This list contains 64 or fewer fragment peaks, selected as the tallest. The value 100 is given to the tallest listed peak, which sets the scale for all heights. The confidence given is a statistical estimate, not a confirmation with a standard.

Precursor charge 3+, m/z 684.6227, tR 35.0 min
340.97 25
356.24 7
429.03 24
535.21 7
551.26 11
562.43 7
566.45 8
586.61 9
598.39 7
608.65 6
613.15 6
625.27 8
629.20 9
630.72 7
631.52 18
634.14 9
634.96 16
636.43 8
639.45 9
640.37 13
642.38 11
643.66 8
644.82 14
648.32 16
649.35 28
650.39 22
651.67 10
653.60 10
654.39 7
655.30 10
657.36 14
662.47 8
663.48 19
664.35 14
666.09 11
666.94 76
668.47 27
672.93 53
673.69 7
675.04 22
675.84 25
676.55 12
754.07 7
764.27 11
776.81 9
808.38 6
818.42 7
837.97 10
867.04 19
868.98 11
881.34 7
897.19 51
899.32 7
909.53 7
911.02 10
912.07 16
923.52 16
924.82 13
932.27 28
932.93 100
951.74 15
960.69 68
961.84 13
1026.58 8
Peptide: STAGDTHLGGEDFDNRM(ox)VN
How sure: 0.99
Modified residues: oxidation on M17 | Calculated mass: 2050.8650 Da | From protein: Heat shock cognate 71 kDa protein (HSPA8, P11142) | Location: 221-239 | Species: Homo sapiens | Observed mass: 2050.846 Da | Cleavage: one end was not made by the enzyme | Order not fixed by the main ion series: S1-T2, G4-F13, R16-M17
Fragment annotation: 535.21 (y4), 649.35 (y5), 764.27 (y6), 897.19 (y16^2), 932.27 (y17^2), 644.82 (b13^2), 911.02 (b17^2), 960.69 (b18^2), 562.43 (b12-H2O^2)

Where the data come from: Organism: Homo sapiens. Proteolytic enzyme: trypsin. Spectra were acquired by CID fragmentation; the instrument was LTQ Orbitrap Velos. Fragment m/z values are accurate only to about 0.5.